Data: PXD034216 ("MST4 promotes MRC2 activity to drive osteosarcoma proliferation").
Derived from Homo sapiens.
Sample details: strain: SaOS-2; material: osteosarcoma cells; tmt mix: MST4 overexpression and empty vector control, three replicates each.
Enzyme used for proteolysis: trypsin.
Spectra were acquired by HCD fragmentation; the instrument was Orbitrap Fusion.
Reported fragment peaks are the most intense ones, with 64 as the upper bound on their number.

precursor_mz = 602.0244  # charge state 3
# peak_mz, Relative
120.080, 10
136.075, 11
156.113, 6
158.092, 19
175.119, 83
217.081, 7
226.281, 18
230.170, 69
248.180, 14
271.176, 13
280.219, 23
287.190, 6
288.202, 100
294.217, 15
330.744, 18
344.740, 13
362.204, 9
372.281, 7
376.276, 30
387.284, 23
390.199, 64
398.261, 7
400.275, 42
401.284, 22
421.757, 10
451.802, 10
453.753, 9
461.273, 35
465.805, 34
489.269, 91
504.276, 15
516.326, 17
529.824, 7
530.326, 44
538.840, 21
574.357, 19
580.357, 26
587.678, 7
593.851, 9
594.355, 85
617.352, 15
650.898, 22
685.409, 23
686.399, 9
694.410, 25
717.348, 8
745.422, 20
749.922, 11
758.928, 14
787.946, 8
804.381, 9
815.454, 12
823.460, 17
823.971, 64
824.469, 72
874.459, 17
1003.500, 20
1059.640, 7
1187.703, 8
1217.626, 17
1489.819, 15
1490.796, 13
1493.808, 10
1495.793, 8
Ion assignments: 175.119 is y_1, 288.202 is y_2, 504.276 is y_4, 617.352 is y_5, 745.422 is y_6, 874.459 is y_7, 1003.500 is y_8, 1217.626 is y_10, 294.217 is b_1²⁺, 344.740 is b_2²⁺, 401.284 is b_3²⁺, 465.805 is b_4²⁺, 1059.640 is b_5, 530.326 is b_5²⁺, 1187.703 is b_6, 594.355 is b_6²⁺, 650.898 is b_7²⁺, 694.410 is b_8²⁺, 758.928 is b_9²⁺, 158.092 is y_1-NH3, 271.176 is y_2-NH3, 685.409 is b_8-H2O²⁺, 749.922 is b_9-H2O²⁺, 217.081 is internal-SE, 230.170 is whole tag
Peptide call: (+229.16)-K(+229.16)TLEEQISEIR, probability 99%
Mods: a TMT 6/10/11-plex tag on the N-terminus and a TMT 6/10/11-plex tag on K1
Molecular formula: C73[13C]8H140N18[15N]2O25
Monoisotopic mass: 1803.0508 Da
Error: +0.3 ppm
Explained intensity: 47%
Bonds covered: 10 of 10
Protein: CDK5 regulatory subunit-associated protein 2 (CDK5RAP2, Q96SN8)
Protein positions: 606-616
Taxon: Homo sapiens